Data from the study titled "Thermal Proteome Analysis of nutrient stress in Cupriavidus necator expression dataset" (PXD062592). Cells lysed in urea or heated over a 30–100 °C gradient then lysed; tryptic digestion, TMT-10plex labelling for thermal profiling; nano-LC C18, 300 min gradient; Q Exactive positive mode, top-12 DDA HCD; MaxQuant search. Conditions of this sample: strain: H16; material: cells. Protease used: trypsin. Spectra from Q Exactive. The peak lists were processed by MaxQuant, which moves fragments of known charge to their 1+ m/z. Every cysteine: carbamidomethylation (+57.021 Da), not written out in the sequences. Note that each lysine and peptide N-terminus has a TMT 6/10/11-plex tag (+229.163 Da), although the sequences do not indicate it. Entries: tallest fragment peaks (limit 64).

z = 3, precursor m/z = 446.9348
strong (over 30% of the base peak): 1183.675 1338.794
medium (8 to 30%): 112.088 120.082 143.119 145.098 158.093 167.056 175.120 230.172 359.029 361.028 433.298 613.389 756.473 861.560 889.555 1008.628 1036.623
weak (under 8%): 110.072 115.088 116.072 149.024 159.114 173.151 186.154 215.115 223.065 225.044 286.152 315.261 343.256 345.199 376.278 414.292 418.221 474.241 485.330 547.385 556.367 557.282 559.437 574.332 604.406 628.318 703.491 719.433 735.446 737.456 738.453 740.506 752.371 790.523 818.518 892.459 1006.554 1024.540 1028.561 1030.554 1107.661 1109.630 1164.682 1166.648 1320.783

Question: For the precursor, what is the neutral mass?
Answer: The neutral mass is 1337.783 Da, from (m/z − 1.00728) × 3.

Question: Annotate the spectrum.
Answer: y1+ (175.120); y8+ (752.371); b4+ (818.518); b5+ (889.555); b6+ (1036.623); b7+ (1107.661); b8+ (1164.682); y1-NH3+ (158.093); y2-NH3+ (215.115); y3-NH3+ (286.152); b8-NH3++ (574.332); a1+ (559.437); a3+ (703.491); a4+ (790.523); a5+ (861.560); a6+ (1008.628); parent+ (1338.794); imm(R-NH3) (112.088); imm(F) (120.082); whole tag (230.172)

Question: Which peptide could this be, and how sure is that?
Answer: KGSSAFAGR
Probability: 99%

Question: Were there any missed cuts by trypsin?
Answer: 1 skipped, after K1.

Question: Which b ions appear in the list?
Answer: b4, b5, b6, b7 and b8.

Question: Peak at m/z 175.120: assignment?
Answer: What appears at m/z 175.120 is y1+, namely the last residue (R), charge 1+.